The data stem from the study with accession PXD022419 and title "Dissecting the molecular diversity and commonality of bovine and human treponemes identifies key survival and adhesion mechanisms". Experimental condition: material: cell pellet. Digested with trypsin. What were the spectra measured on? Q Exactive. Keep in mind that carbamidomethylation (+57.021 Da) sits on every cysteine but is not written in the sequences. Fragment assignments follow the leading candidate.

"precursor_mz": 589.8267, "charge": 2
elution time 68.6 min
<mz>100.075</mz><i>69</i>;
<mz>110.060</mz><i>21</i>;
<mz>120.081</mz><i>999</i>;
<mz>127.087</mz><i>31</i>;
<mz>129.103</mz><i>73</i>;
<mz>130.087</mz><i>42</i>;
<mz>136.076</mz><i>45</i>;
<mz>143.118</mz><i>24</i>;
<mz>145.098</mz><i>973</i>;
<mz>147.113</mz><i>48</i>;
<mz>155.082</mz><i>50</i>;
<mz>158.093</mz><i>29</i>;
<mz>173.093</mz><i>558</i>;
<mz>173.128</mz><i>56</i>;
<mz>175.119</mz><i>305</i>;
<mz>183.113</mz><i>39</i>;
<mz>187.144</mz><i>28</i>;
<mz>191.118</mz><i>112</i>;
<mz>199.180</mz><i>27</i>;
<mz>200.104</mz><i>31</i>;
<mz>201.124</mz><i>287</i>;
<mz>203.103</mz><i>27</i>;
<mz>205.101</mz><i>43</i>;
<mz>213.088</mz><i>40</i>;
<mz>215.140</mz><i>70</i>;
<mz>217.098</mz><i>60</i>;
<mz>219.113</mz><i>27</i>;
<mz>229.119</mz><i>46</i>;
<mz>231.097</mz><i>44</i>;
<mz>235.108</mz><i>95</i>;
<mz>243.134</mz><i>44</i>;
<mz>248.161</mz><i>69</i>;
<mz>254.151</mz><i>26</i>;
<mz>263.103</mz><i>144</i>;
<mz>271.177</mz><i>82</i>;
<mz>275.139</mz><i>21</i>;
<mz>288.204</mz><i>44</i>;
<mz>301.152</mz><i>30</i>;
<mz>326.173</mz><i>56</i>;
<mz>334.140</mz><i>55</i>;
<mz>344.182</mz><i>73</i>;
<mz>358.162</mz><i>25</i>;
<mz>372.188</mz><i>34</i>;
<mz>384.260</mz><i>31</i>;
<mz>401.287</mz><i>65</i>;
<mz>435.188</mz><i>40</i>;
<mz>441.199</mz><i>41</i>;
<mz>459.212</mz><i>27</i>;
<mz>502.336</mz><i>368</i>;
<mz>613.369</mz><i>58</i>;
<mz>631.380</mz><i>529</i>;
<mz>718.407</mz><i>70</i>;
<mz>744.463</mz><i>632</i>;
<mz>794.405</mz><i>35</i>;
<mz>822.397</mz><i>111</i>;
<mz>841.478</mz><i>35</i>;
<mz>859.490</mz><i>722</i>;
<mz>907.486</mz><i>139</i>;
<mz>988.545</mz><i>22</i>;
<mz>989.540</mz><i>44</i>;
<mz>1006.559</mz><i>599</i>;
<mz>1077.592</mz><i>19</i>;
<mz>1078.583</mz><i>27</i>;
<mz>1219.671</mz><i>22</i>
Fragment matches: 120.081 -> F immonium, 145.098 -> a2, 155.082 -> b2-H2O, 158.093 -> y1-NH3, 173.093 -> b2, 175.119 -> y1, 187.144 -> TL-CO internal, 191.118 -> AF-CO internal, 201.124 -> DI-CO internal, 203.103 -> ET-CO internal, 213.088 -> ET-H2O internal, 215.140 -> TL internal, 219.113 -> AF internal, 229.119 -> DI internal, 231.097 -> ET internal, 235.108 -> FD-CO internal, 243.134 -> IE internal, 263.103 -> FD internal, 271.177 -> y2-NH3, 288.204 -> y2, 326.173 -> IET-H2O internal, 334.140 -> AFD internal, 344.182 -> IET internal, 358.162 -> DIE internal, 384.260 -> y3-NH3, 401.287 -> y3, 435.188 -> b4, 459.212 -> DIET internal, 502.336 -> y4, 613.369 -> y5-H2O, 631.380 -> y5, 744.463 -> y6, 841.478 -> y7-H2O, 859.490 -> y7, 988.545 -> y8-H2O, 989.540 -> y8-NH3, 1006.559 -> y8, 1077.592 -> y9
Candidates:
1. TAFDIETLLR 0.99
Molecular formula: C53H87N13O17; Monoisotopic mass: 1177.6343 Da; Share of listed intensity explained: 86%; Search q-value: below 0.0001; Protein: Signal recognition particle-docking protein FtsY (ftsY, A0A0B7GXF9); Observed mass: 1177.639 Da